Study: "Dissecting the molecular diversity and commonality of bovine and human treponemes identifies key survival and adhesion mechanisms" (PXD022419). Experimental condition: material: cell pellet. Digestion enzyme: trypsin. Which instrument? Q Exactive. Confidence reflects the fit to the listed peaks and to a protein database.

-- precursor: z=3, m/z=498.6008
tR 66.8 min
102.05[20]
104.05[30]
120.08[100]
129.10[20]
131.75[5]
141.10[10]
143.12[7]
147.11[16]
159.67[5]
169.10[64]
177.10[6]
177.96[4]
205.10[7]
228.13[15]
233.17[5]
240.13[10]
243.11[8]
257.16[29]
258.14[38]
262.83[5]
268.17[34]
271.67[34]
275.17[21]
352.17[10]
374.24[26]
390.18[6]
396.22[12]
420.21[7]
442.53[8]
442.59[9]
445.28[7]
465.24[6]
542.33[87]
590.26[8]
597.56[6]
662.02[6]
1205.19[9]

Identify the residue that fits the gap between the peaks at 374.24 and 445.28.
Between the peaks lies a gap of 71.04, matching alanine (A), for which the residue mass is 71.04.

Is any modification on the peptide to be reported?
The answer is no.

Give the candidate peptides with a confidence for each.
1) FGFIGGMEIPAVQK, 99%

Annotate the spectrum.
147.11 -> y(1) | 275.17 -> y(2) | 374.24 -> y(3) | 445.28 -> y(4) | 542.33 -> y(5) | 271.67 -> y(5)^2 | 205.10 -> b(2) | 352.17 -> b(3) | 129.10 -> y(1)-18 | 257.16 -> y(2)-18 | 258.14 -> y(2)-17 | 177.10 -> a(2) | 141.10 -> internal PA-28 | 169.10 -> internal PA | 228.13 -> internal VQ | 268.17 -> internal PAV | 396.22 -> internal PAVQ | 102.05 -> immonium E | 104.05 -> immonium M | 120.08 -> immonium F

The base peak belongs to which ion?
The signal at m/z 120.08 corresponds to immonium F, namely the immonium ion of phenylalanine.